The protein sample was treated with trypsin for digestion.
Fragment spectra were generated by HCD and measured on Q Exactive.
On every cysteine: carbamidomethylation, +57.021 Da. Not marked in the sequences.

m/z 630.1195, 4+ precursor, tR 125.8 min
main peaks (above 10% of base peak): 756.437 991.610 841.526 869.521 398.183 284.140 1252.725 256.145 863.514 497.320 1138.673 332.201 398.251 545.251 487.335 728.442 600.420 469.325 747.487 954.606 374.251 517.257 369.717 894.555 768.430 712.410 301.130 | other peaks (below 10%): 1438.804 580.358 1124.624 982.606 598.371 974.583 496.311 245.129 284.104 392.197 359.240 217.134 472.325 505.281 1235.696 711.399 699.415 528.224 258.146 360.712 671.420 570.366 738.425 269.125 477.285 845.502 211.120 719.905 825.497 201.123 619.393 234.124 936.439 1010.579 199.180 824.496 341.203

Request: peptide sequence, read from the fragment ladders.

The 4+ precursor at m/z 630.1195 corresponds to a neutral mass of 2516.449 Da.

For the y series, read from the C-terminus and start from water plus a proton (19.018):
y ion 374.251: +355.233 = unidentified residues
y ion 487.335: +113.084 = L/I
y ion 600.420: +113.085 = L/I
y ion 747.487: +147.067 = F
y ion 894.555: +147.068 = F
y ion 991.610: +97.055 = P
y ion 1138.673: +147.063 = F
y ion 1252.725: +114.052 = N
y ion 1438.804: +186.079 = W
Spacing between the final y ion and MH+: 1078.65 = unidentified residues

b series, reading in from the N-terminus, initial value a proton (1.007):
b ion 398.251: +397.244 = unidentified residues
b ion 497.320: +99.069 = V
b ion 598.371: +101.051 = T
b ion 699.415: +101.044 = T
b ion 756.437: +57.022 = G
b ion 869.521: +113.084 = L/I
b ion 982.606: +113.085 = L/I

Between the cleavages of b 982.606 and y 1438.804, by the precursor mass: 97.05 = P

Result: [397.244]VTTGLLPWNFPFFLL[355.233], incomplete where a mass is shown. Mass does not tell L from I, so L stands for either.

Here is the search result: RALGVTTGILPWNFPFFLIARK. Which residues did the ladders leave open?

397.244 Da is RALG, whose residues add up to 397.244.
355.233 Da is ARK, whose residues add up to 355.233.
Peptide mass: 2516.442 Da (calculated).

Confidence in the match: confident
Assignments: 201.123 = VT internal | 211.120 = b2-NH3 | 217.134 = FP-CO internal | 245.129 = FP internal | 256.145 = PW-CO internal | 258.146 = GVT internal | 284.140 = PW internal | 301.130 = WN internal | 341.203 = b7-H2O^2 | 369.717 = b8-H2O^2 | 374.251 = y3 | 392.197 = FPF internal | 398.183 = PWN internal | 398.251 = b4 | 469.325 = y4-H2O | 487.335 = y4 | 496.311 = y8^2 | 497.320 = b5 | 505.281 = PFFL internal | 545.251 = PWNF internal | 580.358 = b6-H2O | 598.371 = b6 | 600.420 = y5 | 671.420 = a7 | 699.415 = b7 | 719.905 = y11^2 | 728.442 = a8 | 738.425 = b8-H2O | 747.487 = y6 | 756.437 = b8 | 768.430 = y12^2 | 841.526 = a9 | 869.521 = b9 | 894.555 = y7 | 954.606 = a10 | 974.583 = y8-NH3 | 982.606 = b10 | 991.610 = y8 | 1138.673 = y9 | 1235.696 = y10-NH3 | 1252.725 = y10 | 1438.804 = y11